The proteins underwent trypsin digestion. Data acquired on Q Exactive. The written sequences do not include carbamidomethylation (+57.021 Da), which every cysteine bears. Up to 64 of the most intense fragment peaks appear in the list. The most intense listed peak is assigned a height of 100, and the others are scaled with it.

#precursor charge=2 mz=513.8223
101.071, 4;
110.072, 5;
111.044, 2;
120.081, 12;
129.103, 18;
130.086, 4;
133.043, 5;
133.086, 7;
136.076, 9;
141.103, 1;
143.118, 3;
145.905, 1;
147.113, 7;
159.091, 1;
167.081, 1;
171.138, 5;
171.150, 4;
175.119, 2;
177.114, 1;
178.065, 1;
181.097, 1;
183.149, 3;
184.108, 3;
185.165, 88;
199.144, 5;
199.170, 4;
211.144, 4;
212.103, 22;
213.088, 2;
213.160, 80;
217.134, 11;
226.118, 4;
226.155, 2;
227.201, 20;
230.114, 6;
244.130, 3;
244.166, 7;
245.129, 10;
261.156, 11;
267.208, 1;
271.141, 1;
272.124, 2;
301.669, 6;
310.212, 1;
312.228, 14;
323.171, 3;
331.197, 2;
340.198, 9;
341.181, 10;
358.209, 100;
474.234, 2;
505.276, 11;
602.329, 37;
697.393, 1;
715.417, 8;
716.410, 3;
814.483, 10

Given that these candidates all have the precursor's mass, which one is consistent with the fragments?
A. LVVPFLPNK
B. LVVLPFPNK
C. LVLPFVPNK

LVVLPFPNK, candidate B. Matched fragment ions of the b and y series: 7 for A, 10 for B and 5 for C.

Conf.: firm
Fragment assignments: imm(F) (120.081), y1-H2O (129.103), y1-NH3 (130.086), y1 (147.113), int. VV-CO (171.150), int. LP-CO (183.149), int. PN-CO (184.108), a2 (185.165), int. VV (199.144), int. LP (211.144), int. PN (212.103), b2 (213.160), int. PF-CO (217.134), y2-NH3 (244.130), int. PF (245.129), y2 (261.156), y5^2 (301.669), int. VLP (310.212), b3 (312.228), y3-H2O (340.198), y3-NH3 (341.181), y3 (358.209), y4 (505.276), y5 (602.329), y6 (715.417), y7 (814.483)